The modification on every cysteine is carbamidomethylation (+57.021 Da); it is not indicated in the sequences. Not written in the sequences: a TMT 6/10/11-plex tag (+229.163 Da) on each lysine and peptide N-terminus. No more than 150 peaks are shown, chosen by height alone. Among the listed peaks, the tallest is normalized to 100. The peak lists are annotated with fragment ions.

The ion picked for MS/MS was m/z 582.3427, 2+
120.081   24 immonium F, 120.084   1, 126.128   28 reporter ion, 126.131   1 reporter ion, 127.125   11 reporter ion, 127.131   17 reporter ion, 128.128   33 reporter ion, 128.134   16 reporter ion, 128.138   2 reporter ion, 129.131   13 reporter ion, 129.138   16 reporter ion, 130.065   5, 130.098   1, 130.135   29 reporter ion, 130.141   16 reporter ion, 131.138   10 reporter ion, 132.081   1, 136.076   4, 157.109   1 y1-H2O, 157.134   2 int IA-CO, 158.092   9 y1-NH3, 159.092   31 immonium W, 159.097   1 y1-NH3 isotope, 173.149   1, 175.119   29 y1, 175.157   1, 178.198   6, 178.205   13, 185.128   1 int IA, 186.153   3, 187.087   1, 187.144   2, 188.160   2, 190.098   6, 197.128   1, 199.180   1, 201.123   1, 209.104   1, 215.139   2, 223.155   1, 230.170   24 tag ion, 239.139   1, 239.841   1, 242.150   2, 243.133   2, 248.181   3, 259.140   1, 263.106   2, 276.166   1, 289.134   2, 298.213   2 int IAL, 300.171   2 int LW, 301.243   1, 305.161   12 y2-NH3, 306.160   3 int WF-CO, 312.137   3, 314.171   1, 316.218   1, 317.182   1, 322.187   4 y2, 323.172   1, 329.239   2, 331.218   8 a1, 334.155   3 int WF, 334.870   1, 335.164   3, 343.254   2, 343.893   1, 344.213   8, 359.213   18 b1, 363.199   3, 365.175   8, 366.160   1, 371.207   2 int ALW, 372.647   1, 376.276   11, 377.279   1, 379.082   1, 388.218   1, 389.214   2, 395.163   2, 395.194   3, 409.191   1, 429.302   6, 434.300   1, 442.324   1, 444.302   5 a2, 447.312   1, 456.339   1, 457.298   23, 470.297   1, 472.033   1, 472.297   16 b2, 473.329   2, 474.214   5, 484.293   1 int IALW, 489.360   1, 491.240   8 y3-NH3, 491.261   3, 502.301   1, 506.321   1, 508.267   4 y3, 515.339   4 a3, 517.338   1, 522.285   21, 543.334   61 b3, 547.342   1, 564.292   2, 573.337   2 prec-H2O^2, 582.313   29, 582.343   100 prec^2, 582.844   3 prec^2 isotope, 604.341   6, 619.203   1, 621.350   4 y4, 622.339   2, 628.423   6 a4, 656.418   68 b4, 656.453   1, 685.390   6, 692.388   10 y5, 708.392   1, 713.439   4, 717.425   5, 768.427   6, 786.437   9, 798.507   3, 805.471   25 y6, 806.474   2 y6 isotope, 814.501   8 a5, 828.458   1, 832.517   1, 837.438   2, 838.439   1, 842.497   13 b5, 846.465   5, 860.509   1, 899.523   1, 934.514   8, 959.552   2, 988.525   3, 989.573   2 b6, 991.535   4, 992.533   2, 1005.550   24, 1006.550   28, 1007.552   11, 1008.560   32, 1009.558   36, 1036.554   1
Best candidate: EIALWFR, secure
Precursor error: +0.6 ppm; Explained intensity: 61%; Residues whose order the peaks leave open: none

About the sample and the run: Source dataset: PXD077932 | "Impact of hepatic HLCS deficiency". The sample was sourced from Mus musculus. Sample details: run type: fraction series; material: liver; genotype: Hlcs floxed; time: 24 h fasted; tmt mix: eGFP-injected control and iCre-injected Hlcs liver knockout; fraction: 11. Protease for the digest: trypsin. Acquired on Orbitrap Fusion Lumos with HCD.